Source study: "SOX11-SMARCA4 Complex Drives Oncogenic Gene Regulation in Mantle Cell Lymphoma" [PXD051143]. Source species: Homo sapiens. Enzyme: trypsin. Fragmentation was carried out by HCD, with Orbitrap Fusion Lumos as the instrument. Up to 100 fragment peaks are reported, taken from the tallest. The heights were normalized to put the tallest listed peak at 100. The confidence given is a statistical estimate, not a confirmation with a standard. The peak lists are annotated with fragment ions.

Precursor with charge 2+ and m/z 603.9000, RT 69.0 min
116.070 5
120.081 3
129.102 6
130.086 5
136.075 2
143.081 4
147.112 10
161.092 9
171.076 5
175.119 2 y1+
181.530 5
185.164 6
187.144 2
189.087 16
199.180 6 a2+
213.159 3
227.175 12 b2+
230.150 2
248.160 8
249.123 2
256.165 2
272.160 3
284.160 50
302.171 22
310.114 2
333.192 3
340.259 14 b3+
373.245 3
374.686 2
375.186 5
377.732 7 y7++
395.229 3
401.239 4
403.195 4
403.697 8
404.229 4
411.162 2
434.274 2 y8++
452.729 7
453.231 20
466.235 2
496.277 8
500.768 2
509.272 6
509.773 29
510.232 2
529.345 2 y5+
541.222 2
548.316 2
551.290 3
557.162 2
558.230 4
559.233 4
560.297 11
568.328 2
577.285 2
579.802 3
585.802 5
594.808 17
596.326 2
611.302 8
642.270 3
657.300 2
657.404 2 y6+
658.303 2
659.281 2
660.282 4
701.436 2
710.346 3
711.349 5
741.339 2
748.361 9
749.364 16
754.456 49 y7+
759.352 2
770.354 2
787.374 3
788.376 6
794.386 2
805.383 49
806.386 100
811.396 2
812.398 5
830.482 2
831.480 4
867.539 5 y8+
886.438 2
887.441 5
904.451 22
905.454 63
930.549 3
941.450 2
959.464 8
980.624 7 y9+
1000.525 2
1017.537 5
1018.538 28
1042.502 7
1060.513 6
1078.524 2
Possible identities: {"LLLIPQGAILR": "90%"}
Modifications: none
Elemental formula: C57H103N15O13
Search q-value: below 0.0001
Protein match: YEATS domain-containing protein 2 (YEATS2, Q9ULM3)
Protein's organism: Homo sapiens
Apparently also in the isolation window: STLVGHDTFTK (2+, m/z 603.31): y1+ 147.112, b2+ 189.087, y2+ 248.160, b3+ 302.171, y3+ 395.229, b4+ 401.239, y4+ 496.277, y5+ 611.302, b7+ 710.346, y6+ 748.361, y7+ 805.383, b8+ 811.396, y8+ 904.451, y9+ 1017.537